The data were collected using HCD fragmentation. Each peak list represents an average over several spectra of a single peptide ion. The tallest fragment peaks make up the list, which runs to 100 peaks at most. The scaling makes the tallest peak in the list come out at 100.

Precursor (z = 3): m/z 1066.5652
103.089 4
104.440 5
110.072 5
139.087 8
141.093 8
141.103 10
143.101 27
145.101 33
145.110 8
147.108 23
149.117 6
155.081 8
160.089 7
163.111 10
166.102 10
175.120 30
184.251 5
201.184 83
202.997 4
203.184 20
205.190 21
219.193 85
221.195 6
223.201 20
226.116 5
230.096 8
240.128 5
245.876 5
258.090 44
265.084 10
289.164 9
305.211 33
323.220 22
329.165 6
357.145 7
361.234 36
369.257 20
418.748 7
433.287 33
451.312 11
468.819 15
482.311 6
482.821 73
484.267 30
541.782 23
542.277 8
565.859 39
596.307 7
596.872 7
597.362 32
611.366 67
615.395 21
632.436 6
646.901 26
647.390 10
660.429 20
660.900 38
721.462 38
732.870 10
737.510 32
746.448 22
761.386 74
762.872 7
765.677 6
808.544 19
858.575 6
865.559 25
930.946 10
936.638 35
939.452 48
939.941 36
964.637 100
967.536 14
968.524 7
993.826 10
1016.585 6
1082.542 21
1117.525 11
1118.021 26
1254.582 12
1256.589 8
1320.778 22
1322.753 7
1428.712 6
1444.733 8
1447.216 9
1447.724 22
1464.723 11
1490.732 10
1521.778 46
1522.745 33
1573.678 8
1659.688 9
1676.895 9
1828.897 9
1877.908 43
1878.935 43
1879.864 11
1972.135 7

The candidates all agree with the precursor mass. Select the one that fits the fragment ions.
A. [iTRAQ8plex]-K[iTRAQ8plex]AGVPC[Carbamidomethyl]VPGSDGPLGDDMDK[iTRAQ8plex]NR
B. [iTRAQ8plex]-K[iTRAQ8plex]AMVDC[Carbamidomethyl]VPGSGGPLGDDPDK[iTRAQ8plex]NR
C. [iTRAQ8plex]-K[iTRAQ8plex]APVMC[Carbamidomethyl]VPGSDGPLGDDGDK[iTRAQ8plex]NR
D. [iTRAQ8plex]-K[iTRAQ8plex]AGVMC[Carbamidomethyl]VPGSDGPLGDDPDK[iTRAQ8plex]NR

A: [iTRAQ8plex]-K[iTRAQ8plex]AGVPC[Carbamidomethyl]VPGSDGPLGDDMDK[iTRAQ8plex]NR. Matching b and y ions: 28 for A, 8 for B, 10 for C and 13 for D.

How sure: very strong, 99%
Assigned peaks: 175.120 [y1]; 289.164 [y2]; 721.462 [y3]; 361.234 [y3²⁺]; 418.748 [y4²⁺]; 967.536 [y5]; 484.267 [y5²⁺]; 1082.542 [y6]; 541.782 [y6²⁺]; 1254.582 [y8]; 1464.723 [y10]; 732.870 [y10²⁺]; 1521.778 [y11]; 761.386 [y11²⁺]; 1877.908 [y15]; 939.452 [y15²⁺]; 1117.525 [y18²⁺]; 737.510 [b1]; 369.257 [b1²⁺]; 808.544 [b2]; 865.559 [b3]; 433.287 [b3²⁺]; 964.637 [b4]; 482.821 [b4²⁺]; 611.366 [b6²⁺]; 1320.778 [b7]; 660.900 [b7²⁺]; 1676.895 [b11]; 1447.724 [y10-NH3]; 930.946 [y15-NH3²⁺]; 936.638 [a4]; 155.081 [internal-PG]; 230.096 [internal-PC[Carbamidomethyl]-CO]; 258.090 [internal-PC[Carbamidomethyl]]; 357.145 [internal-PGSD]; 305.211 [tag ion]; 542.277 [y6²⁺+i]; 939.941 [y15²⁺+i]; 968.524 [y5+i]; 1118.021 [y18²⁺+i]; 1878.935 [y15+i]